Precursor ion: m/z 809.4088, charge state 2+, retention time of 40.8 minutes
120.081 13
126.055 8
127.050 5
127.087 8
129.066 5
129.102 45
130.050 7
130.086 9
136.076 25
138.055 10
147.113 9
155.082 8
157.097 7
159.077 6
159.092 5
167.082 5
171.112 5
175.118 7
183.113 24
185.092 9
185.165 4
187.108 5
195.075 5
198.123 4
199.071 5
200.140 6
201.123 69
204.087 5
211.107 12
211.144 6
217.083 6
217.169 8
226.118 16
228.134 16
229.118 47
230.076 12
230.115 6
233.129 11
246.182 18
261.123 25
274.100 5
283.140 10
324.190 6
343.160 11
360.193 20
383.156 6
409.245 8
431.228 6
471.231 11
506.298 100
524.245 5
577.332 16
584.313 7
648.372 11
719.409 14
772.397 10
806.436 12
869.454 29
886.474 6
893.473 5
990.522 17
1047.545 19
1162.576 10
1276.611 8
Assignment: EVINDGPSSAAAPYVK (secure)
Calculated mass: 1616.8046 Da | Bonds covered: 14 of 15 | Specificity: one end was not made by the enzyme | Order not shown by the fragments: E1-V2
Peak identities:
  127.09 int. GP-CO
  129.10 y1-H2O+
  130.09 y1-NH3+
  136.08 Imm-Y
  147.11 y1+
  155.08 int. GP
  157.10 int. PS-CO
  159.08 int. SA
  167.08 int. PS-H2O
  185.09 int. PS
  200.14 int. IN-CO
  201.12 a2+
  211.11 b2-H2O+
  228.13 int. IN
  229.12 b2+
  230.08 int. ND
  230.12 int. SAA
  233.13 int. PY-CO
  246.18 y2+
  261.12 int. PY
  324.19 b3-H2O+
  343.16 int. IND
  360.19 int. PYV
  409.25 y3+
  431.23 int. APYV
  506.30 y4+
  577.33 y5+
  648.37 y6+
  719.41 y7+
  806.44 y8+
  893.47 y9+
  990.52 y10+
  1047.55 y11+
  1162.58 y12+
  1276.61 y13+

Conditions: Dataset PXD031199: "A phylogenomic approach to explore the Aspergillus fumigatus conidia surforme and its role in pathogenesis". Recorded for this sample: material: conidial surface peptides (trypsin shaving); medium: potato dextrose agar. The digest was prepared with trypsin. Acquired on Q Exactive HF.